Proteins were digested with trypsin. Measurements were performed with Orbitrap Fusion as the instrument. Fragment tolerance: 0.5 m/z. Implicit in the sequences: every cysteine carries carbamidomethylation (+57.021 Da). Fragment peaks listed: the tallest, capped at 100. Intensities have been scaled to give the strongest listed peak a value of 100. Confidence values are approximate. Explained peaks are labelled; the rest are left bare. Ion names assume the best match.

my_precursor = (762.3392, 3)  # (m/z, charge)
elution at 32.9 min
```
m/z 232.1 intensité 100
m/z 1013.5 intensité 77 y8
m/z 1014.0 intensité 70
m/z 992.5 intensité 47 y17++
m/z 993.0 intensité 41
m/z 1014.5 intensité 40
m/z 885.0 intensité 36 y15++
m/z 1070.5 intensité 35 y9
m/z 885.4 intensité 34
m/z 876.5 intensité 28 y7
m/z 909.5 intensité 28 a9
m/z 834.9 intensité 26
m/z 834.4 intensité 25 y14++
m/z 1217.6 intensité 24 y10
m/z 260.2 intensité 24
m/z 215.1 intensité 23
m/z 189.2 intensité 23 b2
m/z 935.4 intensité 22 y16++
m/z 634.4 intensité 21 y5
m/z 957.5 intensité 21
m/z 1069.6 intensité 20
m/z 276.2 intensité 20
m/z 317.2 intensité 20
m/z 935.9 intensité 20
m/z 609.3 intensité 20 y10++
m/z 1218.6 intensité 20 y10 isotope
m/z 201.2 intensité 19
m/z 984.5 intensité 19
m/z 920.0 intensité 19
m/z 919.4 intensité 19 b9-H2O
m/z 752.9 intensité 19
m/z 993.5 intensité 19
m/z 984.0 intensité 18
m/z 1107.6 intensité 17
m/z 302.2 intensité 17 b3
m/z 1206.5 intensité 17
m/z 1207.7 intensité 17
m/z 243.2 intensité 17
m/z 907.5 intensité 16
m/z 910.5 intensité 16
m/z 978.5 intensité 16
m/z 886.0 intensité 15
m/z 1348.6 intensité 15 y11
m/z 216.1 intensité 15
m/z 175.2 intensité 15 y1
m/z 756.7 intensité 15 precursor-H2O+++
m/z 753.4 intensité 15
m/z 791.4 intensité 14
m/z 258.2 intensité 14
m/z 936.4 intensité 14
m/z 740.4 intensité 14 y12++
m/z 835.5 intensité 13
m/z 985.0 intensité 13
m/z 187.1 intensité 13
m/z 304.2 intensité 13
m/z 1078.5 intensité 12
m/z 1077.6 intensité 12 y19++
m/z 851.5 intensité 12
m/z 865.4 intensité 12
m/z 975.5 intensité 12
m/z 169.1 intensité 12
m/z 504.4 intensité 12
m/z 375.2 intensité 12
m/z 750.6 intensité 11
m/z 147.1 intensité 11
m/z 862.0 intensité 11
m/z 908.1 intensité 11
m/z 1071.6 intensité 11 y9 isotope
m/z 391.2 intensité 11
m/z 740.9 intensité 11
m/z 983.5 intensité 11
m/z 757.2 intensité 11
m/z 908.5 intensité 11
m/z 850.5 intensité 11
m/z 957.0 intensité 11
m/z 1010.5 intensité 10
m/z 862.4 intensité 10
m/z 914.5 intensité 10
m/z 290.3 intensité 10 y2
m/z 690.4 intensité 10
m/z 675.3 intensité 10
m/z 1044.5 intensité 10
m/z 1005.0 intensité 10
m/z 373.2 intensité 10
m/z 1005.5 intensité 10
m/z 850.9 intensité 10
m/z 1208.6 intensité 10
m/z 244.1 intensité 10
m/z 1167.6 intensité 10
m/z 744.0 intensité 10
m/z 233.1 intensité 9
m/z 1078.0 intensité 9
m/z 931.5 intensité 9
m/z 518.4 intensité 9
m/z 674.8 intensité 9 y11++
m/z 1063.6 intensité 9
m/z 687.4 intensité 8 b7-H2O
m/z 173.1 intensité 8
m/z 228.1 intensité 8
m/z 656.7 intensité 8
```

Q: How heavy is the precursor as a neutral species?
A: Neutral mass: 2283.996 Da; formula: (m/z − 1.00728) × 3.

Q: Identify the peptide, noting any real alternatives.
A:
#1 MGINTTSTMMFGHLESQEDR | high, 99%

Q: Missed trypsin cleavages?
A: No missed sites.

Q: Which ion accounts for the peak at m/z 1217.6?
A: Peak m/z 1217.6 -> y10: the last 10 residues (FGHLESQEDR), charge 1+.

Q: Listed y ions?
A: y1, y2, y5, y7, y8, y9, y10, y11, y12, y14, y15, y16, y17 and y19.